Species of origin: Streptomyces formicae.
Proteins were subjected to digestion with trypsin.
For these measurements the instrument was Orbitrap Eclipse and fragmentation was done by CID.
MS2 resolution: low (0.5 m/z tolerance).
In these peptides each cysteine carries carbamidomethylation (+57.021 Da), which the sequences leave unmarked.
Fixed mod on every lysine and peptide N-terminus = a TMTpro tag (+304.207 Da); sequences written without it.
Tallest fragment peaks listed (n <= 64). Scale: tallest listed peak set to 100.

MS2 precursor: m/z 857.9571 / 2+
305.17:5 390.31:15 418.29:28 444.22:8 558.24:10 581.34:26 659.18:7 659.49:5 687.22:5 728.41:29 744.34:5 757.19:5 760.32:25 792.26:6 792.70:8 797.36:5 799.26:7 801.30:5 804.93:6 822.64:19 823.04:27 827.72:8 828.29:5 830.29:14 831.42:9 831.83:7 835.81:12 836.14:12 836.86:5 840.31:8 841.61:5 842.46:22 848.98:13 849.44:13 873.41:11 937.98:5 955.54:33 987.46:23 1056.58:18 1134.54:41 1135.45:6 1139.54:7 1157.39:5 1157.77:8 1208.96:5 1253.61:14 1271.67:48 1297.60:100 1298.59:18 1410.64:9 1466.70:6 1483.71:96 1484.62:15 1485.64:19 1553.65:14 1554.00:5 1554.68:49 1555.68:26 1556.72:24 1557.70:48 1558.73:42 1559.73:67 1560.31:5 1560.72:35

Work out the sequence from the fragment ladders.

The uncharged mass of the precursor at m/z 857.9571 (2+) is 1713.900 Da.

y ladder as read from the C-terminus, with water plus a proton (19.018) as the base:
y 444.22: +425.20 = a gap (residues unknown)
y 558.24: +114.02 = N
y 659.18: +100.94 = T
y 760.32: +101.14 = T
y 873.41: +113.09 = L/I
y 987.46: +114.05 = N
y 1134.54: +147.08 = F
y 1297.60: +163.06 = Y
MH+ - last y ion: 417.31 = L/I with the terminal +304.21

Stepping through the b ions from the N-terminus, beginning from a proton (1.007):
b1 418.29: +417.28 = L/I with the terminal +304.21
b2 581.34: +163.05 = Y
b3 728.41: +147.07 = F
b4 842.46: +114.05 = N
b5 955.54: +113.08 = L/I
b6 1056.58: +101.04 = T
b7 1157.77: +101.19 = T
b8 1271.67: +113.90 = N
b10 1483.71: +212.04 = tentatively D + P, or L/I + V, order unknown
Last b ion to whole peptide (MH+, less water): 213.19 = tentatively G + R, or N + V, order unknown

Partial sequence: LYFNLTTN[212.04 Da][213.19 Da]. Each L may be isoleucine.

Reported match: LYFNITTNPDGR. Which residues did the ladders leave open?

The gap of 212.04 is PD, calculated 212.080.
The gap of 213.19 is GR, calculated 213.123.
Peptide mass: 1713.901 Da (calculated).

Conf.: secure, 99%
Explained peaks:
y11+	1297.60
b10+	1483.71
b8+	1271.67
y10+	1134.54
b5+	955.54
b3+	728.41
b1+	418.29
b2+	581.34
y7+	760.32
y9+	987.46
b4+	842.46
y11+ isotope	1298.59
b6+	1056.58
a1+	390.31
b10+ isotope	1484.62
b8-H2O+	1253.61
prec-H2O++	848.98
y8+	873.41
y5+	558.24
y4+	444.22
b7+	1157.77
y6+	659.18
b7-H2O+	1139.54
y10+ isotope	1135.45
b10-NH3+	1466.70